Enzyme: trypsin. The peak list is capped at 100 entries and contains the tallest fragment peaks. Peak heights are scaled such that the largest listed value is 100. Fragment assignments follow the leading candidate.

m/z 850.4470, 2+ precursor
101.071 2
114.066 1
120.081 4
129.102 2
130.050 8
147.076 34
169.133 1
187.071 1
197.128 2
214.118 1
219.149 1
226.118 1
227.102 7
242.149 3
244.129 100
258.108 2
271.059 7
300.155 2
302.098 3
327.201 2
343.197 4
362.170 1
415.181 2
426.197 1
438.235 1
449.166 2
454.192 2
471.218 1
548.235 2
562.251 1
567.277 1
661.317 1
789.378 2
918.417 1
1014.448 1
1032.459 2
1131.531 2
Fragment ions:
147.076,y1 +Q
244.129,y2 +P
343.197,y3 +V
362.170,b3 +VFD
548.235,b5 +GE
661.317,b6 +L
789.378,b7 +Q
918.417,b8 +E
1032.459,b10 +GG
1131.531,b11 +V
130.050,y1-17
226.118,y2-18
227.102,y2-17
1014.448,b10-18
219.149,a2
169.133,internal VP-28
187.071,internal GE
197.128,internal VP
214.118,internal GGV
242.149,internal LQ
258.108,internal QE
300.155,internal GEL
302.098,internal DGE
327.201,internal GGVL
415.181,internal DGEL
449.166,internal FDGE
101.071,Q immonium
120.081,F immonium
Interpretation: VFDGELQEGGVLIVPQ
Chance of being right: 99%
Mods: none | Theoretical neutral mass: 1698.8829 Da | Mass error: -2.0 ppm | Backbone bonds with an ion: 10 of 15 | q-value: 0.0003 | Precursor neutral mass: 1698.879 Da | Specificity: one end was not made by the enzyme